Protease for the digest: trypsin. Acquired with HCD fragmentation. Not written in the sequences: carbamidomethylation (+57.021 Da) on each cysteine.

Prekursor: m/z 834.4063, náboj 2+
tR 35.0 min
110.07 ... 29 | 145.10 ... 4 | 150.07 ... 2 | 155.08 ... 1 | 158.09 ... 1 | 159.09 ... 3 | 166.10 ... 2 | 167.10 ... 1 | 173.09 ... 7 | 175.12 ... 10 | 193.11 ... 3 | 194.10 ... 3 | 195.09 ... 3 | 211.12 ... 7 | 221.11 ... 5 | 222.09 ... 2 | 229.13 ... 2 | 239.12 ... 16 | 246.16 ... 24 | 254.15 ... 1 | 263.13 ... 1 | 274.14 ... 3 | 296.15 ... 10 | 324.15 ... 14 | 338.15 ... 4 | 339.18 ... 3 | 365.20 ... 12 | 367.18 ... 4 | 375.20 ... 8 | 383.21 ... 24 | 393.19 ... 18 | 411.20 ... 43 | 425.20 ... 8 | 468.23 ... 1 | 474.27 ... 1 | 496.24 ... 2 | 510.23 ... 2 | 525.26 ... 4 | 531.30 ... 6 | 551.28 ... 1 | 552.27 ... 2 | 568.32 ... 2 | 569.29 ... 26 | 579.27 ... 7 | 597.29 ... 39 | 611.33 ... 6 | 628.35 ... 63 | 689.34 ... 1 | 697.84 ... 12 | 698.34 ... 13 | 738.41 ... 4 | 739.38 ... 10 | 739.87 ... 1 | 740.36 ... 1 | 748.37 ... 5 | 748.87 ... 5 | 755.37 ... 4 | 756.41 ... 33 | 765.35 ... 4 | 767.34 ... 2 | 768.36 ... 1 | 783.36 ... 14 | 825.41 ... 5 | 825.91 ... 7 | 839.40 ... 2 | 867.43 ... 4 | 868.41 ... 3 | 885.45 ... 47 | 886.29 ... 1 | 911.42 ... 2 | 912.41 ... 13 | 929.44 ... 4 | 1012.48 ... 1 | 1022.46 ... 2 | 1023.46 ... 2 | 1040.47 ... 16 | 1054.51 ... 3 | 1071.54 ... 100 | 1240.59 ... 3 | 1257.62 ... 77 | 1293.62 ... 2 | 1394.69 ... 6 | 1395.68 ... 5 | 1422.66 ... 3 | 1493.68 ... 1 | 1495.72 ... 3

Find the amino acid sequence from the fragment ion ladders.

Precursor: m/z 834.4063; charge: 2+; neutral mass: 1666.798 Da.

The y series is read from the C-terminus and starts from water plus a proton (19.018):
y1 175.12: +156.10 = R
y2 246.16: +71.04 = A
y3 375.20: +129.04 = E
y4 474.27: +99.07 = V
y5 531.30: +57.03 = G
y6 628.35: +97.05 = P
y7 756.41: +128.06 = Q
y8 885.45: +129.04 = E
y9 1071.54: +186.09 = W
y10 1257.62: +186.08 = W
y12 1495.72: +238.10 = possibly H + T
Final y -> MH+: 172.09 = possibly A + T

In the b series, reading runs from the N-terminus and begins at a proton (1.007):
b2 173.09: +172.08 = possibly A + T
b3 274.14: +101.05 = T
b4 411.20: +137.06 = H
b5 597.29: +186.09 = W
b6 783.36: +186.07 = W
b7 912.41: +129.05 = E
b8 1040.47: +128.06 = Q
b(n) 1293.62: +253.15 = possibly P + R
b(n) 1422.66: +129.04 = E
Gap between the last b ion and the whole peptide (MH+, less water): 227.13 = possibly A + R, or L/I + N, or Q + V

These steps get as far as <gap 172.08>THWWEQPGVEAR, leaving the gaps open.

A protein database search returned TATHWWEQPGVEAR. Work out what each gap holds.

172.08: TA, 172.085 by calculation
Its calculated mass is 1666.785 Da, and the precursor gives 1666.798.

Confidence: 99%
Assignments: 175.12 y1 | 246.16 y2 | 375.20 y3 | 474.27 y4 | 531.30 y5 | 628.35 y6 | 756.41 y7 | 885.45 y8 | 1071.54 y9 | 1257.62 y10 | 697.84 y11²⁺ | 1495.72 y12 | 748.37 y12²⁺ | 173.09 b2 | 274.14 b3 | 411.20 b4 | 597.29 b5 | 783.36 b6 | 912.41 b7 | 1040.47 b8 | 1293.62 b11 | 1422.66 b12 | 158.09 y1-NH3 | 229.13 y2-NH3 | 738.41 y7-H2O | 739.38 y7-NH3 | 1054.51 y9-NH3 | 1240.59 y10-NH3 | 155.08 b2-H2O | 393.19 b4-H2O | 579.27 b5-H2O | 765.35 b6-H2O | 1022.46 b8-H2O | 145.10 a2 | 383.21 a4 | 569.29 a5 | 1012.48 a8 | 825.41 precursor-H2O²⁺ | 825.91 precursor-NH3²⁺ | 211.12 TH-CO internal | 221.11 TH-H2O internal | 239.12 TH internal | 254.15 PGV internal | 296.15 HW-CO internal | 324.15 HW internal | 425.20 THW internal | 496.24 ATHW internal | 510.23 HWW internal | 110.07 immonium H | 159.09 immonium W | 698.34 y11²⁺+i | 748.87 y12²⁺+i | 1023.46 b8-H2O+i